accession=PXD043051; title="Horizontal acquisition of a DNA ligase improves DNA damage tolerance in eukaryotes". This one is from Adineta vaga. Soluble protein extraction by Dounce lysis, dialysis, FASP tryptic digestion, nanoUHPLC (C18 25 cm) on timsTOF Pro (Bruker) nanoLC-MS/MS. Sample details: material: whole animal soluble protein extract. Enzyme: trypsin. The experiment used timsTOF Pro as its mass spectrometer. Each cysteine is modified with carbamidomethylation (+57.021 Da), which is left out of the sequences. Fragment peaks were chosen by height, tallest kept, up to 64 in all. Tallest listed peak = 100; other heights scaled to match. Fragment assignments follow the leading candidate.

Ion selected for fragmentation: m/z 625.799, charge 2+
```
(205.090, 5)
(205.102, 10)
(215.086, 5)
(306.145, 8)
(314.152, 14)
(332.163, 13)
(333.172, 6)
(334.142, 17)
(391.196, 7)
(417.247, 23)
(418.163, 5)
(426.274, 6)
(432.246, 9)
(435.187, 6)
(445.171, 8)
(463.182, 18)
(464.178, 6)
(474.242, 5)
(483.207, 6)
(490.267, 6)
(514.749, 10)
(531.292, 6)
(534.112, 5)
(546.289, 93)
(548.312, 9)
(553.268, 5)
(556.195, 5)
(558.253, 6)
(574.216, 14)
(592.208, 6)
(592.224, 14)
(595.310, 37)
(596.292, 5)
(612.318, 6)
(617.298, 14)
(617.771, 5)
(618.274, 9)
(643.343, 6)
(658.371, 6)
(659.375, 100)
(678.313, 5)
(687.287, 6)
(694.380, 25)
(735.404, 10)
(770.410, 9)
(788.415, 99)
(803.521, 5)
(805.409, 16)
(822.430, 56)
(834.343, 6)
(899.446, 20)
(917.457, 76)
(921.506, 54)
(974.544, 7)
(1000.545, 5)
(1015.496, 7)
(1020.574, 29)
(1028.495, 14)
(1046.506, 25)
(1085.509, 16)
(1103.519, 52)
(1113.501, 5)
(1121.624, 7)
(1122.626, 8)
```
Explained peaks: {"y3": 417.247, "y4": 546.289, "y5": 659.375, "y6": 788.415, "y7": 917.457, "y8": 1046.506, "y9": 1103.519, "b3": 334.142, "b4": 463.182, "b5": 592.224, "b7": 834.343, "y6-H2O": 770.410, "y7-H2O": 899.446, "y8-H2O": 1028.495, "y8-H2O^2": 514.749, "y9-H2O": 1085.509, "b4-H2O": 445.171, "b5-H2O": 574.216, "a3": 306.145, "a4": 435.187}
Ranking:
- FGEEEIELER: high, 99%
Elemental formula: C54H83N13O21 | Monoisotopic mass: 1249.5826 Da | Explained intensity: 57% | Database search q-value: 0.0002